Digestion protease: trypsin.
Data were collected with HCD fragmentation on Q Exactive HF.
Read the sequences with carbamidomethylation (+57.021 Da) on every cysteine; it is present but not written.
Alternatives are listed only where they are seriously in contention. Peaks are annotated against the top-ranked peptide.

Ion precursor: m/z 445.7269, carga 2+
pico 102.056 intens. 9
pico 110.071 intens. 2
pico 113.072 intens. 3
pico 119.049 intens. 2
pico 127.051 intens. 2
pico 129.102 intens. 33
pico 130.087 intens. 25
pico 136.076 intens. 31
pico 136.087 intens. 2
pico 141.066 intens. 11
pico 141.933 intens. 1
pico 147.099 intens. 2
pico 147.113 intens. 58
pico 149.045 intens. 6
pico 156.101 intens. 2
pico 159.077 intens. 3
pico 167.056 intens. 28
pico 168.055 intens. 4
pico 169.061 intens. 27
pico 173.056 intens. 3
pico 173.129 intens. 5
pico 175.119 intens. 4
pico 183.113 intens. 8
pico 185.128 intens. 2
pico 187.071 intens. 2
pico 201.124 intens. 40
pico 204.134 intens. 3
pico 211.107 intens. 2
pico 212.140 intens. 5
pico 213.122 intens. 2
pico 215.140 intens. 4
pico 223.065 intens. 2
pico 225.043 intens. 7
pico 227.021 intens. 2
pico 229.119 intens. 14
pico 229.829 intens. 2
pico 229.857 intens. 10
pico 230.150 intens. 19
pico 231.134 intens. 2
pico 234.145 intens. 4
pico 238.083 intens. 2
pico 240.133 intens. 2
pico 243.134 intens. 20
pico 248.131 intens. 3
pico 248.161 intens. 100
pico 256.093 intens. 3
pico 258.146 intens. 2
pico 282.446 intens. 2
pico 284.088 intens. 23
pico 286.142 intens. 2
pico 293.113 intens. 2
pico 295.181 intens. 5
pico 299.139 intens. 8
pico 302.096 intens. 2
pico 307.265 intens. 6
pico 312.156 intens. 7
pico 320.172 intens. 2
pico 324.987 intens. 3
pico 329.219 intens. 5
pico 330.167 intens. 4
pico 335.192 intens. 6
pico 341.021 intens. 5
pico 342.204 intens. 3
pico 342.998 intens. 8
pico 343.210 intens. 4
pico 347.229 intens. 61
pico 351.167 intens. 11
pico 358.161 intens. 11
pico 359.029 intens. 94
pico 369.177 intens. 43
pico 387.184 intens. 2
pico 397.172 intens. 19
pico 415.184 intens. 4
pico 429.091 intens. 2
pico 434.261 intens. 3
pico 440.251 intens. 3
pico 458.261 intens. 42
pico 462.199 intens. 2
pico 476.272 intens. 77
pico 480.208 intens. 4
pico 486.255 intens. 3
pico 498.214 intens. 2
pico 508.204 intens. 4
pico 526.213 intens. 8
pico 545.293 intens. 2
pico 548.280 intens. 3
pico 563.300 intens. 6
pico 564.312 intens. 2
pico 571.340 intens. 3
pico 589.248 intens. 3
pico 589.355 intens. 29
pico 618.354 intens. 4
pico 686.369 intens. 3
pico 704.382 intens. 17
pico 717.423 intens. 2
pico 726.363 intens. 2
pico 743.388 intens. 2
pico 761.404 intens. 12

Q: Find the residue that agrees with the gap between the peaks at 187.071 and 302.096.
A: The step is 115.025; aspartate (D) has residue mass 115.027 and matches it.

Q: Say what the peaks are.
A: 147.11 y1, 248.16 y2, 347.23 y3, 476.27 y4, 589.36 y5, 295.18 y5²⁺, 704.38 y6, 761.40 y7, 187.07 b2, 302.10 b3, 415.18 b4, 129.10 y1-H2O, 130.09 y1-NH3, 230.15 y2-H2O, 231.13 y2-NH3, 329.22 y3-H2O, 458.26 y4-H2O, 571.34 y5-H2O, 686.37 y6-H2O, 743.39 y7-H2O, 169.06 b2-H2O, 284.09 b3-H2O, 397.17 b4-H2O, 526.21 b5-H2O, 102.06 a1, 159.08 a2, 173.06 internal GD, 173.13 internal VT-CO, 183.11 internal VT-H2O, 201.12 internal VT, 215.14 internal LE-CO, 229.12 internal DL, 243.13 internal LE, 286.14 internal GDL, 312.16 internal EVT-H2O, 330.17 internal EVT, 342.20 internal LEV, 358.16 internal DLE

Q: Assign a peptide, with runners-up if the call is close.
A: EGDLEVTK (99%)